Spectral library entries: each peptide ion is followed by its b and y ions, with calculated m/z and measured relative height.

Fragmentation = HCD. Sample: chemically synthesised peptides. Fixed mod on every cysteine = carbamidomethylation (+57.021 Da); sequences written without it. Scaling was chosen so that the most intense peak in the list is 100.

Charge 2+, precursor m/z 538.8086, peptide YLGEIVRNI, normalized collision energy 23
246.145; 2 <y2>,
277.155; 34 <b2>,
334.176; 4 <b3>,
402.246; 7 <y3>,
457.277; 3 <y8^2+>,
463.219; 8 <b4>,
473.261; 3 <b8^2+>,
501.314; 14 <y4>,
576.303; 4 <b5>,
614.398; 16 <y5>,
675.371; 2 <b6>,
743.441; 5 <y6>,
800.462; 100 <y7>,
831.472; 3 <b7>,
913.547; 7 <y8>,
945.515; 2 <b8>

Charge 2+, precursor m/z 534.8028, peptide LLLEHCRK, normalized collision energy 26
147.113; 4 <y1>,
227.175; 46 <b2>,
300.655; 4 <y4^2+>,
303.214; 4 <y2>,
340.259; 11 <b3>,
365.177; 8 <y5^2+>,
421.719; 100 <y6^2+>,
461.750; 11 <b7^2+>,
463.245; 17 <y3>,
469.302; 7 <b4>,
478.261; 45 <y7^2+>,
600.303; 46 <y4>,
606.361; 7 <b5>,
729.346; 45 <y5>,
766.392; 1 <b6>,
842.430; 63 <y6>,
922.493; 2 <b7>,
955.514; 4 <y7>

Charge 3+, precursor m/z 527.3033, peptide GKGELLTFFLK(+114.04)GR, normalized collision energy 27
175.119; 3 <y1>,
186.124; 10 <b2>,
232.140; 37 <y2>,
237.643; 4 <y3^2+>,
243.145; 2 <b3>,
294.185; 21 <y4^2+>,
299.682; 2 <b6^2+>,
350.205; 8 <b7^2+>,
367.719; 35 <y5^2+>,
372.188; 3 <b4>,
423.740; 3 <b8^2+>,
441.253; 16 <y6^2+>,
474.278; 90 <y3>,
485.272; 16 <b5>,
491.777; 7 <y7^2+>,
497.274; 3 <b9^2+>,
548.319; 2 <y8^2+>,
553.816; 1 <b10^2+>,
587.362; 100 <y4>,
598.356; 28 <b6>,
604.861; 2 <y9^2+>,
674.885; 5 <b11^2+>,
697.893; 7 <y11^2+>,
699.404; 41 <b7>,
703.396; 1 <b12^2+>,
734.431; 89 <y5>,
846.472; 51 <b8>,
881.499; 32 <y6>,
982.547; 16 <y7>,
993.540; 28 <b9>,
1095.631; 2 <y8>,
1106.625; 5 <b10>

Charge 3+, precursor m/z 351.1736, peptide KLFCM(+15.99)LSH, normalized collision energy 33
156.077; 100 <y1>,
242.186; 6 <b2>,
243.109; 39 <y2>,
332.133; 2 <y5^2+>,
356.193; 22 <y3>,
389.255; 10 <b3>,
503.228; 3 <y4>,
549.285; 5 <b4>

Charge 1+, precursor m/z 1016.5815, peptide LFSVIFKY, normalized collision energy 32
261.160; 100 <b2>,
310.176; 64 <y2>,
348.192; 98 <b3>,
447.260; 87 <b4>,
457.245; 60 <y3>,
560.344; 21 <b5>,
570.329; 30 <y4>

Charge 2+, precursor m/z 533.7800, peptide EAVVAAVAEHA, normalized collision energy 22
201.087; 30 <b2>,
227.114; 6 <y2>,
300.155; 43 <b3>,
356.156; 7 <y3>,
384.206; 13 <y8^2+>,
399.224; 18 <b4>,
427.194; 36 <y4>,
433.740; 11 <y9^2+>,
470.261; 11 <b5>,
489.256; 3 <b10^2+>,
526.262; 33 <y5>,
541.298; 9 <b6>,
597.299; 63 <y6>,
640.366; 4 <b7>,
668.336; 100 <y7>,
711.404; 1 <b8>,
767.405; 57 <y8>,
866.473; 14 <y9>

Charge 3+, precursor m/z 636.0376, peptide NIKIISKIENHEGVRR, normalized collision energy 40
175.119; 100 <y1>,
228.134; 23 <b2>,
244.159; 5 <y4^2+>,
331.220; 10 <y2>,
356.229; 3 <b3>,
377.209; 3 <y6^2+>,
434.231; 18 <y7^2+>,
469.313; 17 <b4>,
487.310; 18 <y4>,
498.752; 8 <y8^2+>,
555.294; 15 <y9^2+>,
616.353; 12 <y5>,
619.342; 15 <y10^2+>,
662.858; 58 <y11^2+>,
710.401; 15 <b12^2+>,
719.400; 82 <y12^2+>,
753.411; 10 <y6>,
775.942; 55 <y13^2+>,
839.989; 33 <y14^2+>,
867.454; 10 <y7>,
996.497; 7 <y8>,
1109.581; 3 <y9>,
1324.708; 3 <y11>

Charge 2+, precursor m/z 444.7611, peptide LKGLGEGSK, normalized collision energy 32
147.113; 13 <y1>,
234.145; 6 <y2>,
242.186; 8 <b2>,
291.166; 18 <y3>,
299.208; 3 <b3>,
388.219; 29 <y8^2+>,
420.209; 3 <y4>,
477.230; 19 <y5>,
590.314; 7 <y6>,
647.336; 100 <y7>,
775.431; 11 <y8>

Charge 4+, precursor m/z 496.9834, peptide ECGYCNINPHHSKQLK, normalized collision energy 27
147.113; 7 <y1>,
260.197; 3 <y2>,
290.081; 7 <b2>,
325.523; 5 <y8^3+>,
347.102; 4 <b3>,
363.537; 4 <y9^3+>,
370.724; 7 <y6^2+>,
388.255; 2 <y3>,
401.232; 5 <y10^3+>,
439.254; 50 <y7^2+>,
487.780; 100 <y8^2+>,
492.589; 36 <y12^3+>,
510.165; 11 <b4>,
516.350; 2 <y4>,
544.802; 71 <y9^2+>,
546.944; 9 <y13^3+>,
565.951; 23 <y14^3+>,
601.344; 29 <y10^2+>,
603.382; 9 <y5>,
619.295; 3 <y15^3+>,
658.365; 36 <y11^2+>,
670.196; 7 <b5>,
738.380; 39 <y12^2+>,
740.441; 16 <y6>,
784.239; 17 <b6>,
877.500; 1 <y7>,
897.323; 2 <b7>,
974.553; 4 <y8>

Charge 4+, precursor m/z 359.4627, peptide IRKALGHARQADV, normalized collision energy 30
118.086; 15 <y1>,
233.113; 4 <y2>,
235.166; 4 <b4^2+>,
259.501; 3 <b7^3+>,
270.192; 4 <b2>,
291.708; 3 <b5^2+>,
335.214; 9 <b9^3+>,
377.900; 31 <b10^3+>,
388.748; 31 <b7^2+>,
398.287; 7 <b3>,
398.707; 1 <y7^2+>,
401.579; 26 <b11^3+>,
424.267; 4 <b8^2+>,
439.921; 100 <b12^3+>,
441.253; 2 <y12^3+>,
469.325; 6 <b4>,
502.317; 13 <b9^2+>,
566.346; 12 <b10^2+>,
582.409; 4 <b5>,
601.865; 6 <b11^2+>,
639.430; 10 <b6>,
659.347; 2 <y6>

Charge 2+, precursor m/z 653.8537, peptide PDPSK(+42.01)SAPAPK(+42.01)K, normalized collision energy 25
147.113; 3 <y1>,
213.087; 10 <b2>,
397.172; 1 <b4>,
414.271; 17 <y3>,
547.814; 100 <y10^2+>,
567.277; 5 <b5>,
582.361; 14 <y5>,
605.327; 6 <y11^2+>,
653.398; 5 <y6>,
725.346; 5 <b7>,
740.430; 10 <y7>,
893.436; 6 <b9>,
910.536; 2 <y8>,
997.568; 2 <y9>,
1094.620; 9 <y10>,
1160.595; 2 <b11>,
1209.647; 1 <y11>

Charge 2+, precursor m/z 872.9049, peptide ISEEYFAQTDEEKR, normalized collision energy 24
175.119; 12 <y1>,
303.214; 25 <y2>,
459.209; 25 <b4>,
561.299; 12 <y4>,
622.272; 12 <b5>,
643.804; 25 <y10^2+>,
676.326; 12 <y5>,
708.326; 25 <y11^2+>,
769.340; 12 <b6>,
772.847; 38 <y12^2+>,
777.374; 38 <y6>,
816.363; 62 <y13^2+>,
905.432; 50 <y7>,
976.469; 100 <y8>,
1123.538; 88 <y9>,
1286.601; 38 <y10>

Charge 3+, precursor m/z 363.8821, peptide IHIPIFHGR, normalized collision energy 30
175.119; 14 <y1>,
185.103; 29 <y3^2+>,
232.140; 36 <y2>,
251.150; 93 <b2>,
258.638; 11 <y4^2+>,
315.180; 5 <y5^2+>,
363.706; 62 <y6^2+>,
364.234; 20 <b3>,
369.199; 66 <y3>,
420.248; 5 <y7^2+>,
461.287; 14 <b4>,
516.268; 100 <y4>,
574.371; 3 <b5>,
629.352; 31 <y5>,
726.405; 59 <y6>,
839.489; 1 <y7>

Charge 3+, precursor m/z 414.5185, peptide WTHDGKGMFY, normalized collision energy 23
182.081; 100 <y1>,
288.134; 2 <b2>,
323.157; 2 <y5^2+>,
329.150; 15 <y2>,
363.172; 3 <b6^2+>,
391.683; 2 <b7^2+>,
409.181; 75 <y7^2+>,
425.193; 3 <b3>,
457.203; 12 <b8^2+>,
477.711; 5 <y8^2+>,
528.234; 59 <y9^2+>,
530.737; 44 <b9^2+>,
540.220; 2 <b4>,
597.242; 2 <b5>,
702.328; 4 <y6>,
725.337; 3 <b6>,
782.358; 2 <b7>,
817.355; 6 <y7>,
913.398; 4 <b8>